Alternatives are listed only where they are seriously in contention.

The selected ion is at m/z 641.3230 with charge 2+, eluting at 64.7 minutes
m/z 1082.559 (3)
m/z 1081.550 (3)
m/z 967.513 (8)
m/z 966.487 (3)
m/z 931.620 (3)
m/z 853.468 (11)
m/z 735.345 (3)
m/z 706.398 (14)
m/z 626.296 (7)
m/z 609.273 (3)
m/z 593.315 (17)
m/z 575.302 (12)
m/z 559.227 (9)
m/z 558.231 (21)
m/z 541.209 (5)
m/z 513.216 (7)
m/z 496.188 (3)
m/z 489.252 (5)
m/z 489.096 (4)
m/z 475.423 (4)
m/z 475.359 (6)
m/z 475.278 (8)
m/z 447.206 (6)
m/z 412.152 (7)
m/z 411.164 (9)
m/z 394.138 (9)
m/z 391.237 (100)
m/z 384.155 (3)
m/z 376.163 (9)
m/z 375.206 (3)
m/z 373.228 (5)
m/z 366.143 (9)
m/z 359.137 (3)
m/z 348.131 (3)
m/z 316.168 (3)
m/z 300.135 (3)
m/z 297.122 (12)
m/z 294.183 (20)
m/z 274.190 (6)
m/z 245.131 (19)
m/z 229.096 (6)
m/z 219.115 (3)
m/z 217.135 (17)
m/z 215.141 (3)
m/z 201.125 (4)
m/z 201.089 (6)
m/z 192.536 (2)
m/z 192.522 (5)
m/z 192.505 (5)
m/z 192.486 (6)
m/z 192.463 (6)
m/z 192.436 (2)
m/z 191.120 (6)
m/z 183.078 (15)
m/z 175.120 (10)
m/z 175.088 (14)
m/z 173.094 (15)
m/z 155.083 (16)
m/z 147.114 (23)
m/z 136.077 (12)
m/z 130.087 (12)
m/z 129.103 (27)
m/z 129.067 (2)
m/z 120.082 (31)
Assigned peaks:
mz,ion
147.114,y1 +K
294.183,y2 +F
391.237,y3 +P
593.315,y4 +W(ox)
706.398,y5 +L
853.468,y6 +F
967.513,y7 +N
1081.550,y8 +N
201.089,b2 +EA
129.103,y1-H2O
130.087,y1-NH3
373.228,y3-H2O
575.302,y4-H2O
183.078,b2-H2O
297.122,b3-H2O
411.164,b4-H2O
412.152,b4-NH3
558.231,b5-H2O
173.094,a2
217.135,int(PF-CO)
229.096,int(NN)
245.131,int(PF)
300.135,int(W(ox)P)
316.168,int(LW(ox))
375.206,int(NFL)
376.163,int(NNF)
447.206,int(W(ox)PF)
489.252,int(NNFL)
120.082,imm. F
1082.559,y8 M+1
Shortlist:
1. EANNFLW(ox)PFK | 90%
Cleavages seen: 8 of 9
From protein: Large ribosomal subunit protein uL30 (RPL7, P18124)
Residues: 203-212

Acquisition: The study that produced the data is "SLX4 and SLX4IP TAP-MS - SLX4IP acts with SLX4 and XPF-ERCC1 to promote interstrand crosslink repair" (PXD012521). This sample is of Homo sapiens origin. Experimental condition: strain: HEK293T; material: cells; genotype: stable expression of C-terminal SFB-tagged SLX4IP; treatment: untreated; extract: tandem affinity purification (streptavidin and S-protein beads). Protease used: trypsin. Run on Q Exactive, fragmented with HCD.